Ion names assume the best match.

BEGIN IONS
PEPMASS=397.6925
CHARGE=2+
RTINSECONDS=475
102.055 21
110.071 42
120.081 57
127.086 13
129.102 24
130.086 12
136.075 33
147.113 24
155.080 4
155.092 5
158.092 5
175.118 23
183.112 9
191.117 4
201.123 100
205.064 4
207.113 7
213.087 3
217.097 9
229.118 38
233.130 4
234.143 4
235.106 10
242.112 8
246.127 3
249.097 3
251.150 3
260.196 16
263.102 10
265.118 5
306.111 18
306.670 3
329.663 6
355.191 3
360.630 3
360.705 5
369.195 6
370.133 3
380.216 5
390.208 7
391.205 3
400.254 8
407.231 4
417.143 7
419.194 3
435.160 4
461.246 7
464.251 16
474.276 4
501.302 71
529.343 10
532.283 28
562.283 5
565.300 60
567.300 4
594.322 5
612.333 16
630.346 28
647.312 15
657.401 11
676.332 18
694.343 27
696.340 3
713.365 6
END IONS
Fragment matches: [(175.118, "y1"), (390.208, "y3"), (461.246, "y4"), (532.283, "y5"), (647.312, "y6"), (263.102, "b2"), (158.092, "y1-NH3"), (235.106, "a2"), (120.081, "imm. F")]
Suggested sequence: FDAASQR (0.98)
Modified residues: none
Theoretical neutral mass: 793.3719 Da
Explained intensity: 18%
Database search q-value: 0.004

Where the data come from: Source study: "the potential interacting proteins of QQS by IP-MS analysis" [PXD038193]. Source species: Arabidopsis thaliana. Sample conditions: material: anthers; time: flower stage 12-15; genotype: QQS overexpression (35S:QQS-Flag); extract: anti-FLAG immunoprecipitation. The digesting enzyme was trypsin. MS instrument: LTQ | fragmentation: HCD.